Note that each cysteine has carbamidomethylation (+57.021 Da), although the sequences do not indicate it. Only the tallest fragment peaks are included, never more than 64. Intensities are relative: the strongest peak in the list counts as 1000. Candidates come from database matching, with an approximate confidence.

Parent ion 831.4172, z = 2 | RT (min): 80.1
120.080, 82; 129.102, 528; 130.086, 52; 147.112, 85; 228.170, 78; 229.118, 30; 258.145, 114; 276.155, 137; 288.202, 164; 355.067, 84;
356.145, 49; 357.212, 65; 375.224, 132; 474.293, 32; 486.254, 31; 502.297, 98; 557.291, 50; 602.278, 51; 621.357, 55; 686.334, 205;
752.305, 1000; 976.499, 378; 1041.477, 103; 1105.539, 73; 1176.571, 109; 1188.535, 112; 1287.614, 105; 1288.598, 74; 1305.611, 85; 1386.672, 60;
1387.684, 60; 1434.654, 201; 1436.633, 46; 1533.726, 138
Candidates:
1) KVEEAEPEEFVVEK	99%
PTMs: none
Molecular formula: C74H116N16O27
Error: +0.2 ppm
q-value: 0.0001
Source protein: Chromobox protein homolog 3 (CBX3, Q13185)
Position in protein: 21-34
Observed mass: 1660.820 Da
Stretches of unproven order: P7-E9
Assigned peaks: 147.11 (y1); 276.16 (y2); 375.22 (y3); 474.29 (y4); 621.36 (y5); 976.50 (y8); 1105.54 (y9); 1176.57 (y10); 1305.61 (y11); 1434.65 (y12); 1533.73 (y13); 228.17 (b2); 357.21 (b3); 486.25 (b4); 557.29 (b5); 686.33 (b6); 1041.48 (b9); 1188.54 (b10); 1287.61 (b11); 1386.67 (b12); 129.10 (y1-H2O); 130.09 (y1-NH3); 258.15 (y2-H2O); 1288.60 (y11-NH3); 229.12 (int VE); 356.15 (int EPE); 602.28 (int PEEFV); 120.08 (F immonium); 1387.68 (b12 isotope)

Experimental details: Source organism: Homo sapiens. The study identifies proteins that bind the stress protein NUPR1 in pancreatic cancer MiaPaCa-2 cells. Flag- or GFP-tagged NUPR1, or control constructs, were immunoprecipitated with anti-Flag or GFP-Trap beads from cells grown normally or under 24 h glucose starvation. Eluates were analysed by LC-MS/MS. Recorded for this sample: strain: MiaPaCa-2; material: cell lysate immunoprecipitate; genotype: Flag-NUPR1 overexpression; treatment: control (complete DMEM); time: 24 h; extract: anti-Flag immunoprecipitation. For digestion, trypsin was used. Spectra were recorded on Q Exactive Plus using HCD fragmentation.